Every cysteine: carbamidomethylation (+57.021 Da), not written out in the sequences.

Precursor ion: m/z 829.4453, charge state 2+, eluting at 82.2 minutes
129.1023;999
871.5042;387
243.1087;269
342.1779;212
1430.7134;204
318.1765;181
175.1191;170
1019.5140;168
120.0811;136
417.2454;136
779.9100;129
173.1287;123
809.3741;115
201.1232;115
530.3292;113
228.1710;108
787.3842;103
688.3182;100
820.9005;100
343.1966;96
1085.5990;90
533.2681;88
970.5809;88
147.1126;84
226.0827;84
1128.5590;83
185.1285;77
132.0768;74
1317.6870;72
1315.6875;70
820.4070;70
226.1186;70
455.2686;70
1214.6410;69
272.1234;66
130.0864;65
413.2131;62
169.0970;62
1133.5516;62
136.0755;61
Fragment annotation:
147.1126 → y(1)
318.1765 → y(3)
417.2454 → y(4)
530.3292 → y(5)
871.5042 → y(8)
970.5809 → y(9)
1085.5990 → y(10)
1214.6410 → y(11)
1315.6875 → y(12)
1430.7134 → y(13)
779.9100 → y(14)²⁺
228.1710 → b(2)
343.1966 → b(3)
688.3182 → b(6)
787.3842 → b(7)
1128.5590 → b(10)
129.1023 → y(1)-H2O
130.0864 → y(1)-NH3
455.2686 → internal-PMIL
Putative peptide: VKDTEDVPMILVGNK, probability 99%
PTMs: none
Chemical formula: C72H124N18O24S
Intensity explained: 58%
Protein's organism: Homo sapiens
Precursor neutral mass: 1656.876 Da
Order taken from the database: P8-I10, G13-N14

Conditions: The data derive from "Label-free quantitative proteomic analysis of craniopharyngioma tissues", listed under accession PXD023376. Taxon: Homo sapiens. Experimental condition: material: tumor tissue; clinical group: papillary craniopharyngioma. Proteolysis was carried out with trypsin. Fragment spectra were generated by HCD and measured on Q Exactive Plus.